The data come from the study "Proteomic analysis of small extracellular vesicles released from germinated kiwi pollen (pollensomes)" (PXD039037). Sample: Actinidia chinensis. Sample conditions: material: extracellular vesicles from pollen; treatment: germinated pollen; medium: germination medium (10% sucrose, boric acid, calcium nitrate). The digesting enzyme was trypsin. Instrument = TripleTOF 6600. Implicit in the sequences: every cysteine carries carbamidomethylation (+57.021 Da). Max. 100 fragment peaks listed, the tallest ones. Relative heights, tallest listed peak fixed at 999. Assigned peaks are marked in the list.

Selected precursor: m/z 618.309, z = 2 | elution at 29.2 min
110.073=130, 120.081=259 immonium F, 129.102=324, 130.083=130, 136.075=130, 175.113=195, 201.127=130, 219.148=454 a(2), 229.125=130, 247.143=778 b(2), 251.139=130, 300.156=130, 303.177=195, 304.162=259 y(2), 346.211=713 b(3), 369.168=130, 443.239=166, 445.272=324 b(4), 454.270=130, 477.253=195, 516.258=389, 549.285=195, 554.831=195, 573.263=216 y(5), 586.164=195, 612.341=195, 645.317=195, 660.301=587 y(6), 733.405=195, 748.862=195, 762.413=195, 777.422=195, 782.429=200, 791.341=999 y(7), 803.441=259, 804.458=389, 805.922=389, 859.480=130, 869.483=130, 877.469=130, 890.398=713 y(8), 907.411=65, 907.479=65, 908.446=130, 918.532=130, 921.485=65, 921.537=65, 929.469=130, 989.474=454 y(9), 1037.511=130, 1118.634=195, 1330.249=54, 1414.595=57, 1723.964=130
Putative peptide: FVVVMSGPDER
P(correct): 99%
Modifications: none
Elemental formula: C54H86N14O17S
Monoisotopic mass: 1234.6016 Da
Explained intensity: 44%
Bonds covered: 6 of 10
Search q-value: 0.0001
Species: Actinidia chinensis
Measured neutral mass: 1234.603 Da
Order taken from the database: F1-V2, G7-D9, E10-R11